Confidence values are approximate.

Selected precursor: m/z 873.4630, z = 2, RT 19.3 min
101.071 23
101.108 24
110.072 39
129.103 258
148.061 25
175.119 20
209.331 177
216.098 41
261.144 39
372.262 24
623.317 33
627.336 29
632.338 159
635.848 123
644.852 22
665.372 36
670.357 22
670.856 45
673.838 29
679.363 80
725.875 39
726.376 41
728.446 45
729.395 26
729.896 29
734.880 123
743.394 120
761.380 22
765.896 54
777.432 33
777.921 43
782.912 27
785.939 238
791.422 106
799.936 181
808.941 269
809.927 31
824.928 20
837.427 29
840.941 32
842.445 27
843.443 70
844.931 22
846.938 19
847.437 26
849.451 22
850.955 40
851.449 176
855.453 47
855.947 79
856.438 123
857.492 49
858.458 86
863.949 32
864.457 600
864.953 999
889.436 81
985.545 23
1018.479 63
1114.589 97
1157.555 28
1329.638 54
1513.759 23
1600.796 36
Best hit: KSALTAREQERSQLE [0.99]
Chemical formula: C71H124N24O27; Calculated mass: 1744.9068 Da; Precursor mass error: +2.7 ppm; Matched intensity: 61%
Peak assignments: 101.071 -> imm Q; 101.108 -> a1+; 148.061 -> y1+; 216.098 -> int SQ; 261.144 -> y2+; 623.317 -> y10++; 627.336 -> b11-NH3++; 632.338 -> y5+; 635.848 -> b11++; 670.357 -> b12-H2O++; 670.856 -> b12-NH3++; 673.838 -> y11++; 679.363 -> b12++; 728.446 -> b7+; 734.880 -> b13-NH3++; 743.394 -> b13++; 761.380 -> y6+; 765.896 -> y13++; 791.422 -> b14-NH3++; 799.936 -> b14++; 857.492 -> b8+; 864.457 -> precursor-H2O++; 864.953 -> precursor-NH3++; 889.436 -> y7+; 985.545 -> b9+; 1018.479 -> y8+; 1114.589 -> b10+; 1157.555 -> y9-NH3+; 1329.638 -> y11-NH3+; 1513.759 -> y13-NH3+; 1600.796 -> y14-NH3+

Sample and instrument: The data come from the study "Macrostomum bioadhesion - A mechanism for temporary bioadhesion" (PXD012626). The biological material was derived from Macrostomum lignano. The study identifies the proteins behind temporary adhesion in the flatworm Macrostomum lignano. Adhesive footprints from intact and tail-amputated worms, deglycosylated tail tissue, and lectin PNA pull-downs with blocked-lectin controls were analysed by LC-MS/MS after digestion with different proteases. Sample conditions: strain: DV1; material: tail tissue; extract: deglycosylated. Protease: Lys-N. MS instrument: Q Exactive | fragmentation: HCD.